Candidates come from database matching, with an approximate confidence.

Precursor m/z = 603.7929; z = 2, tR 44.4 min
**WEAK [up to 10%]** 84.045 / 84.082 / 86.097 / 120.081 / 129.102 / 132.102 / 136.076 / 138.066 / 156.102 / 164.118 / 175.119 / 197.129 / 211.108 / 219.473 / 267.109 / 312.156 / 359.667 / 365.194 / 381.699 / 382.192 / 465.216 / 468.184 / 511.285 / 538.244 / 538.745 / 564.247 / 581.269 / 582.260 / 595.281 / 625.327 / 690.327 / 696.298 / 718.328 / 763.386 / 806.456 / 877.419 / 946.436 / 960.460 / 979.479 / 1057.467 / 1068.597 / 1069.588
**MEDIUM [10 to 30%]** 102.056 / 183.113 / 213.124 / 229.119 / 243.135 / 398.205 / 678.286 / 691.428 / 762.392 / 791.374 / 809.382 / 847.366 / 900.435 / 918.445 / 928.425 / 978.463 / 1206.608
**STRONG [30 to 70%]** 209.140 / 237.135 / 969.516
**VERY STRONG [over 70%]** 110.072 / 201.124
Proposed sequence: EVTDHNLHEL
Confidence: 0.99
Precursor error: +3.0 ppm
Protein's organism: Homo sapiens
Explained peaks: 84.045 Imm-E-H2O, 86.097 Imm-L/I, 102.056 a1+, 110.072 Imm-H, 132.102 y1+, 201.124 a2+, 211.108 b2-H2O+, 229.119 b2+, 243.135 y2-H2O+, 267.109 internal-HE, 312.156 b3-H2O+, 365.194 internal-HNL, 381.699 y6++, 398.205 y3+, 465.216 b8-NH3++, 468.184 internal-TDHN, 511.285 y4+, 538.244 b9++, 564.247 b5-H2O+, 582.260 b5+, 595.281 parent-NH3++, 625.327 y5+, 678.286 b6-H2O+, 696.298 b6+, 762.392 y6+, 791.374 b7-H2O+, 809.382 b7+, 877.419 y7+, 918.445 a8+, 928.425 b8-H2O+, 946.436 b8+, 960.460 y8-H2O+, 978.463 y8+, 1057.467 b9-H2O+

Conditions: organism=Homo sapiens. Sample conditions: extract: MHC class I immunoprecipitated peptides. The peptides went into the measurement without being digested by a protease. Note that the instrument was orbitrap.